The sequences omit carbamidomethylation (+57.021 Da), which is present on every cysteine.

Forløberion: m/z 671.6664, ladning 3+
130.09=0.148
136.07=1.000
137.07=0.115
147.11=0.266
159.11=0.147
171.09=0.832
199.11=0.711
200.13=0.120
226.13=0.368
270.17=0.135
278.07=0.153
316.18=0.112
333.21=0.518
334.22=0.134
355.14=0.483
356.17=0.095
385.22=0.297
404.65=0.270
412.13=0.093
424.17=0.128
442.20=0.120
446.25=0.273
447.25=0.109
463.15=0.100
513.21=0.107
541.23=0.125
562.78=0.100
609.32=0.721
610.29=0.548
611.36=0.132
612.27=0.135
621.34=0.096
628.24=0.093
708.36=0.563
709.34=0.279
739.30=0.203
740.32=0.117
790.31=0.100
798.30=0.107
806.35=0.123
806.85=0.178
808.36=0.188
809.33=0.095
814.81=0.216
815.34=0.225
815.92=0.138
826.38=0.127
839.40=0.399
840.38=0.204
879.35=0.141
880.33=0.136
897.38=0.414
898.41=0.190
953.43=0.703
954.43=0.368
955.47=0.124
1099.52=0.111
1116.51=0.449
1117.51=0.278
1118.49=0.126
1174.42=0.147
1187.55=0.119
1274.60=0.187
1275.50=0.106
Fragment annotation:
147.11: y1+
333.21: y2+
446.25: y3+
609.32: y4+
708.36: y5+
355.14: y5++
839.40: y6+
953.43: y7+
1116.51: y8+
1187.55: y9+
1274.60: y10+
815.34: y13++
199.11: b2+
270.17: b3+
385.22: b4+
739.30: b7+
826.38: b8+
897.38: b9+
1174.42: b11+
130.09: y1-NH3+
1099.52: y8-NH3+
808.36: b8-H2O+
404.65: b8-H2O++
879.35: b9-H2O+
171.09: a2+
136.07: imm(Y)
159.11: imm(W)
447.25: y3+ isotope
709.34: y5+ isotope
740.32: b7+ isotope
809.33: b8-H2O+ isotope
840.38: y6+ isotope
898.41: b9+ isotope
954.43: y7+ isotope
1117.51: y8+ isotope
1275.50: y10+ isotope
Interpretation: VVADPQESAYNMVYLWK (firm)
Modified residues: none; Chemical formula: C93H137N21O27S; Share of listed intensity explained: 74%; Backbone bonds with an ion: 13 of 16; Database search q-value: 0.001; Precursor neutral mass: 2011.977 Da

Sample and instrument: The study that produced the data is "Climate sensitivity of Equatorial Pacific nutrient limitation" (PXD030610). Sample conditions: organism: marine plankton community; material: filtered near-surface seawater particles. Digest: trypsin. Measurements were performed with Orbitrap Fusion as the instrument. The fragment scans are low resolution (about ±0.5 m/z).